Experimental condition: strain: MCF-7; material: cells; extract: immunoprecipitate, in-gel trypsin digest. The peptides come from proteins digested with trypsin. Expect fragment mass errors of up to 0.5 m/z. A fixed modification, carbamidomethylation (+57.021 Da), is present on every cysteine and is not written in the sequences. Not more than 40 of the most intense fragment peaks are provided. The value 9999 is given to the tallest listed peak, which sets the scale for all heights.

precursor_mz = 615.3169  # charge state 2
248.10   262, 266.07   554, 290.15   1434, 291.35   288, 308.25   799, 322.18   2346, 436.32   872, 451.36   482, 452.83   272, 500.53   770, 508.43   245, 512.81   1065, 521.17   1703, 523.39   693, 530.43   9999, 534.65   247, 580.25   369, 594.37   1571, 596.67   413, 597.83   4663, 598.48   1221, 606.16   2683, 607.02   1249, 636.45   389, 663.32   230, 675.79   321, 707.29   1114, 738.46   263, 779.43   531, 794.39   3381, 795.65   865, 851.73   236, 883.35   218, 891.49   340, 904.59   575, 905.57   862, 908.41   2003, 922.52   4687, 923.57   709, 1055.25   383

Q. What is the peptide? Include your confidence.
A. GLHQSIE(me)EFR - 0.90

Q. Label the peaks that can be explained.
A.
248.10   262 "?", 266.07   554 "?", 290.15   1434 "b3-H2O", 291.35   288 "?", 308.25   799 "b3", 322.18   2346 "y2", 436.32   872 "b4", 451.36   482 "y3", 452.83   272 "?", 500.53   770 "?", 508.43   245 "?", 512.81   1065 "?", 521.17   1703 "?", 523.39   693 "b5", 530.43   9999 "y8^2", 534.65   247 "?", 580.25   369 "?", 594.37   1571 "y4", 596.67   413 "?", 597.83   4663 "?", 598.48   1221 "?", 606.16   2683 "precursor-H2O^2", 607.02   1249 "?", 636.45   389 "b6", 663.32   230 "?", 675.79   321 "?", 707.29   1114 "y5", 738.46   263 "?", 779.43   531 "b7", 794.39   3381 "y6", 795.65   865 "?", 851.73   236 "?", 883.35   218 "?", 891.49   340 "b8-NH3", 904.59   575 "y7-H2O", 905.57   862 "y7-NH3", 908.41   2003 "b8", 922.52   4687 "y7", 923.57   709 "y7 iso1", 1055.25   383 "?"

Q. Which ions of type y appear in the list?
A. y2, y3, y4, y5, y6, y7 and y8.

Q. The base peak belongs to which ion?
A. The m/z 530.43 peak is y8^2, meaning the last 8 residues (HQSIEEFR), charge 2+.